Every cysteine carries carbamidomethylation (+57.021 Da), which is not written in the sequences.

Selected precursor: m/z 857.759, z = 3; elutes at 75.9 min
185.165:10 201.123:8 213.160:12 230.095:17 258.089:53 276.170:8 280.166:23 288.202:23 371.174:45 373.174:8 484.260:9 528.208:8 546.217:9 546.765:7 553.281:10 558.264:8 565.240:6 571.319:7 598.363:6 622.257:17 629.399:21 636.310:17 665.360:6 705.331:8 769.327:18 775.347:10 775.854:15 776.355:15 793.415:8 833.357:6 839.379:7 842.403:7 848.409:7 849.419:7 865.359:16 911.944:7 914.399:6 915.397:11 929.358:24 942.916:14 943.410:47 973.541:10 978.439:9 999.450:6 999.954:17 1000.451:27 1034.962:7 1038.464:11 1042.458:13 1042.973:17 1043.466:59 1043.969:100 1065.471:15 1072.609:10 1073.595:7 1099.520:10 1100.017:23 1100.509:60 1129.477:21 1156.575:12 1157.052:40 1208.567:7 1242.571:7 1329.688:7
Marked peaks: 565.240 (y5); 622.257 (y6); 769.327 (y7); 929.358 (y8); 1042.458 (y9); 1129.477 (y10); 1242.571 (y11); 213.160 (b2); 973.541 (b9); 1072.609 (b10); 1329.688 (b12); 665.360 (b12^2+); 558.264 (y6-CH4SO); 705.331 (y7-CH4SO); 865.359 (y8-CH4SO); 185.165 (a2)
Rank 1: VLFKPGTTEVQELSLCFGGM(+15.99)ADR
Chance of being right: 90%
Runners-up: none
Mods: oxidation on M20
Calculated monoisotopic mass: 2570.2509 Da
Explained intensity: 18%
From protein: Xanthine dehydrogenase/oxidase (Xdh, Q00519)
Residues: 442-464
Measured neutral mass: 2570.255 Da
Residues the ladder does not order: V1-L2, F3-E9, Q11-E12, G19-R23

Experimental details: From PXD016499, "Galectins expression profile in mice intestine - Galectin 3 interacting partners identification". Sample organism: Mus musculus. Recorded for this sample: strain: C57BL/6; material: jejunum enterocytes. Digestion enzyme: trypsin. MS/MS fragmentation: HCD.